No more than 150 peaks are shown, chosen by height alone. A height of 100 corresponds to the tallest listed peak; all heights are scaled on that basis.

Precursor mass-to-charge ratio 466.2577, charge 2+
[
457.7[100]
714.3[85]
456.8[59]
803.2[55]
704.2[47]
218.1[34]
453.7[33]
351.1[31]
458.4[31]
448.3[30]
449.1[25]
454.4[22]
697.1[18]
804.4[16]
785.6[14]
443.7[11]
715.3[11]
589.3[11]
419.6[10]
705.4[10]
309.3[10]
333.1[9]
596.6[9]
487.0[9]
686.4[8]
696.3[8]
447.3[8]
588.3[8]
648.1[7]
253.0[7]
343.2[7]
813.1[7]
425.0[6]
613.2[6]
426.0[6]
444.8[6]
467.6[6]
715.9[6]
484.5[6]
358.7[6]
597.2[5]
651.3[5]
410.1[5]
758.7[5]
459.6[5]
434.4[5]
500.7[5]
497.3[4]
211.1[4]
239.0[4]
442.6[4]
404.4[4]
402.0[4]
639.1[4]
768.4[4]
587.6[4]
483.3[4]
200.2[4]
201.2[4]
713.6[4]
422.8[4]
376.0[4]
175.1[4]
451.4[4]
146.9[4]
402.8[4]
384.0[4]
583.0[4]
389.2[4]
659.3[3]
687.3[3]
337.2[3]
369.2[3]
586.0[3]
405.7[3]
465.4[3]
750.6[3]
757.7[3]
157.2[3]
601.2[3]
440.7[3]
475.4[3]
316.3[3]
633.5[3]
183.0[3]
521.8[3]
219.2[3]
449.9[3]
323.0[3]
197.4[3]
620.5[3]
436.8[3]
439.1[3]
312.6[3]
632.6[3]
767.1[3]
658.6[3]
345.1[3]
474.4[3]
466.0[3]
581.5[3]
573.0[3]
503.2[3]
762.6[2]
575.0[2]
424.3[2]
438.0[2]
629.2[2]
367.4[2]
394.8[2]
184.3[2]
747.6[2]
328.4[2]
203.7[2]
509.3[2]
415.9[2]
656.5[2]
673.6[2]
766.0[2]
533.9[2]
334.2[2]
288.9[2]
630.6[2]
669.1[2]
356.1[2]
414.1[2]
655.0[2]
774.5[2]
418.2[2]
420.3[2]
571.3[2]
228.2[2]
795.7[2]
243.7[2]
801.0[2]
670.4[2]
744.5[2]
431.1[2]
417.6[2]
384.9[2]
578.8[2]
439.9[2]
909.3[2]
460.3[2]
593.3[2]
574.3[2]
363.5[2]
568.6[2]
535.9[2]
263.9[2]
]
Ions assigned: y2 +AK 218.1, y5 +ELE 589.3, y6 +D 704.2, y7 +V 803.2, b3 +KVD 343.2, b6 +ELE 714.3, b2-NH3 211.1, b6-H2O 696.3, y6-H2O or a6 686.4, p-H2O++ 456.8, y6 13C 705.4, b6 13C 715.3, y7 13C 804.4
First choice: KVDELEAK (good, 95%)
Modified residues: none
Elemental formula: C40H70N10O15
Precursor error: -1.5 ppm
Explained intensity: 32%
Protein: Uncharacterized protein (Defa_00610, A0ABQ0E4B1)
Protein positions: 145-152
Species: Desulfovibrio falkowii
Observed mass: 930.501 Da

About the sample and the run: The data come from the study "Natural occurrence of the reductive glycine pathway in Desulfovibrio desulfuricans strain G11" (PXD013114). The sample analysed here came from Desulfovibrio falkowii. Conditions of this sample: strain: G11 (DSM 7057); material: cells; medium: heterotrophic (acetate/H2/CO2/sulphate); time: late exponential phase. Digestion enzyme: trypsin. The spectra come from LTQ Orbitrap, and fragmentation was by CID. The fragment scans are low resolution (about ±0.5 m/z).